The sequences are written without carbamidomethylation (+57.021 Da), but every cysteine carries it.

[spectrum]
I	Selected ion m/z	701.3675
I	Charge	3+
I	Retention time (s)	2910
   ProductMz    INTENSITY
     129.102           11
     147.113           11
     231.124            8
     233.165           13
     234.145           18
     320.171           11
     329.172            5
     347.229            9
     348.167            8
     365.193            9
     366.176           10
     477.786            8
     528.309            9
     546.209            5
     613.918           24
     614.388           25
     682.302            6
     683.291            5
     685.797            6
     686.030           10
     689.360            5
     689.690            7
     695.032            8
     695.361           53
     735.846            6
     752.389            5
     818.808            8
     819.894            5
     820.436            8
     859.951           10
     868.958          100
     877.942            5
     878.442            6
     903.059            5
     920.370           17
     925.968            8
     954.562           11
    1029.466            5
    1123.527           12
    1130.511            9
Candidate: K(succ)HPPVESGDTPKDPAVISK
P(correct): 0.40
Fragment assignments: 147.113: y1, 234.145: y2, 347.229: y3, 614.388: y6, 954.562: y9, 477.786: y9^2+, 528.309: y10^2+, 820.436: y16^2+, 868.958: y17^2+, 366.176: b2, 129.102: y1-18, 859.951: y17-18^2+, 348.167: b2-18, 1029.466: b9-18, 1130.511: b10-18, 735.846: b13-18^2+, 819.894: b15-18^2+, 925.968: b17-18^2+, 695.361: p-18^3+

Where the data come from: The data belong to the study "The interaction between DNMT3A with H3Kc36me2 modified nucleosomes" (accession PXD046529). The biological material was derived from Homo sapiens. Conditions of this sample: material: recombinant DNMT3A1 (1-427) in complex with H3Kc36me2 nucleosomes; treatment: EDC/sulfo-NHS cross-linking; extract: gel bands above DNMT3A1 1-427, tryptic digest. The proteins underwent trypsin digestion. Measurements were performed with Orbitrap Fusion Lumos as the instrument.